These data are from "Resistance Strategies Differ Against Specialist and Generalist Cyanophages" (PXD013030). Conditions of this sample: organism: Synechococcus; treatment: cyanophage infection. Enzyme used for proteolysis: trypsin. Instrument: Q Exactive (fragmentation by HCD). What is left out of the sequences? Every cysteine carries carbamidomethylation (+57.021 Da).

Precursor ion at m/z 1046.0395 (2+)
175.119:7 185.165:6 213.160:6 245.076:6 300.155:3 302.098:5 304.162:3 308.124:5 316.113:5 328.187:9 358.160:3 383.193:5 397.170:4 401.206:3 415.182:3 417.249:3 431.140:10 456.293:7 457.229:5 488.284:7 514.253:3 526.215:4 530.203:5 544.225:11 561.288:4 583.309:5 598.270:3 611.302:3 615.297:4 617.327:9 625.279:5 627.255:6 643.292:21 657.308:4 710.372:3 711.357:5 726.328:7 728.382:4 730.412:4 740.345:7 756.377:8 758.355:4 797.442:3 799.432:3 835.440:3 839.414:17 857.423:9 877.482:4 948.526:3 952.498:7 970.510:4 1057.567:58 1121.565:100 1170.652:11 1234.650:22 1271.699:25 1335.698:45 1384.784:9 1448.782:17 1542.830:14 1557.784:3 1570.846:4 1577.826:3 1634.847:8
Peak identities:
1121.565 → y9
1057.567 → y9-CH4SO
1335.698 → y11
1271.699 → y11-CH4SO
1234.650 → y10
643.292 → b6
839.414 → b8-H2O
1448.782 → y12
1170.652 → y10-CH4SO
431.140 → int DEGE
857.423 → b8
617.327 → y5
328.187 → b3
1384.784 → y12-CH4SO
756.377 → b7
1634.847 → y14
488.284 → y4
175.119 → y1
952.498 → b9-H2O
185.165 → a2
213.160 → b2
245.076 → int DE
302.098 → int DEG
625.279 → b6-H2O
316.113 → int EGE
457.229 → b4
728.382 → a7
615.297 → a6
1570.846 → y14-CH4SO
970.510 → b9
730.412 → y6
877.482 → y7
561.288 → y9^2
300.155 → int GEI
358.160 → int LDE
514.253 → b5
1577.826 → y13
415.182 → int LDEG
304.162 → y2
417.249 → y3
401.206 → int GEIT
Leading candidate: VLDEGEITLPM[Oxidation]FIEAIER
Probability: 99%
Modified residues: oxidation on M11
Formula: C93H151N21O31S
Monoisotopic mass: 2090.0606 Da
Precursor mass error: +1.9 ppm
Explained intensity: 81%
Bonds covered: 15 of 17
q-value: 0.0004
Measured neutral mass: 2090.064 Da
Stretches of unproven order: V1-L2, P10-M11